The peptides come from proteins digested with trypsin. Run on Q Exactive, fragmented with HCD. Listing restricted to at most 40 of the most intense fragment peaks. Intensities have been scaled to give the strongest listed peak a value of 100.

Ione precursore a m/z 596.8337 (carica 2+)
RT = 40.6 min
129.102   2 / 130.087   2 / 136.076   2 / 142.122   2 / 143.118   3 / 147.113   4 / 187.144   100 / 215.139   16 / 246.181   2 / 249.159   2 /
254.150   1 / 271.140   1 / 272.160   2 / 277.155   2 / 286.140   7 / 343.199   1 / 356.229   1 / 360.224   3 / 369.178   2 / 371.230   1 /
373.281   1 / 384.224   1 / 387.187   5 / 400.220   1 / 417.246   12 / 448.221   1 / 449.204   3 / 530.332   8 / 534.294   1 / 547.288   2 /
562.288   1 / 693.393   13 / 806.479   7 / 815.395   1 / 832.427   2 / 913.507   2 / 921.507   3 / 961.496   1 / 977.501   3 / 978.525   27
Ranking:
- TLGDIYLGNVK	0.99
Elemental formula: C54H89N13O17
Theoretical neutral mass: 1191.6499 Da
Explained intensity: 91%
Measured neutral mass: 1191.653 Da
Order taken from the database: T1-L2
Fragment annotation: 187.144 [a2] | 978.525 [y9] | 215.139 [b2] | 693.393 [y6] | 417.246 [y4] | 530.332 [y5] | 286.140 [int LGD] | 806.479 [y7] | 387.187 [b4] | 147.113 [y1] | 360.224 [y3] | 921.507 [y8] | 449.204 [int GDIY] | 246.181 [y2] | 277.155 [int IY] | 369.178 [b4-H2O] | 130.087 [y1-NH3] | 136.076 [imm(Y)] | 249.159 [int IY-CO] | 272.160 [b3] | 129.102 [y1-H2O] | 400.220 [y4-NH3] | 343.199 [y3-NH3] | 448.221 [int YLGN] | 254.150 [b3-H2O] | 961.496 [y9-NH3] | 384.224 [int LGNV] | 271.140 [int GNV]